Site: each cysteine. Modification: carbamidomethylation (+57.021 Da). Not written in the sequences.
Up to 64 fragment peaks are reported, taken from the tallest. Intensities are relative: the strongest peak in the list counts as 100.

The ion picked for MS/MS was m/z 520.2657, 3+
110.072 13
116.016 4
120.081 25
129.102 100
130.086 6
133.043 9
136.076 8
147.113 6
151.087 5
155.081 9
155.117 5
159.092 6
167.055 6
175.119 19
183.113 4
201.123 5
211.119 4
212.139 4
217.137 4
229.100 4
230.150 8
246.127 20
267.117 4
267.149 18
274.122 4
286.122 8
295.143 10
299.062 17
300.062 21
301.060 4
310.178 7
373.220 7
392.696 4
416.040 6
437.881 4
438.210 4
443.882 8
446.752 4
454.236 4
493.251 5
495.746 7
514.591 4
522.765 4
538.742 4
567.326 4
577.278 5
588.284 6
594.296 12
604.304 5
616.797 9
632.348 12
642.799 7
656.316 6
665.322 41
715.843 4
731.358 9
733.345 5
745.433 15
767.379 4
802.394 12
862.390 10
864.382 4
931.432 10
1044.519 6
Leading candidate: KTPGMLEAHTNGFR [firm]
Molecular formula: C67H107N21O20S; Calculated mass: 1557.7722 Da; Precursor mass error: +2.0 ppm; Matched intensity: 37%; Bonds covered: 11 of 13; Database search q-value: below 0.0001; From protein: FACT complex subunit (NEMVEDRAFT_v1g247576, A7SV15); Position in protein: 686-699; Taxon: Nematostella vectensis; Neutral mass: 1557.775 Da
Marked peaks: 110.072 H immonium | 120.081 F immonium | 175.119 y1 | 212.139 b2-18 | 230.150 b2 | 286.122 int PGM | 310.178 b3-17 | 392.696 y7-18^2 | 443.882 y12^3 | 493.251 y4 | 514.591 parent-17^3 | 522.765 y9^2 | 577.278 y5-17 | 588.284 y10^2 | 594.296 y5 | 616.797 y11^2 | 656.316 y12-18^2 | 665.322 y12^2 | 715.843 y13^2 | 731.358 y6 | 802.394 y7 | 931.432 y8 | 1044.519 y9

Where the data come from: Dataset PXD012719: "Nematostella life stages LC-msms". Source organism: Nematostella vectensis. Proteolytic enzyme: trypsin. For these measurements the instrument was Q Exactive and fragmentation was done by HCD.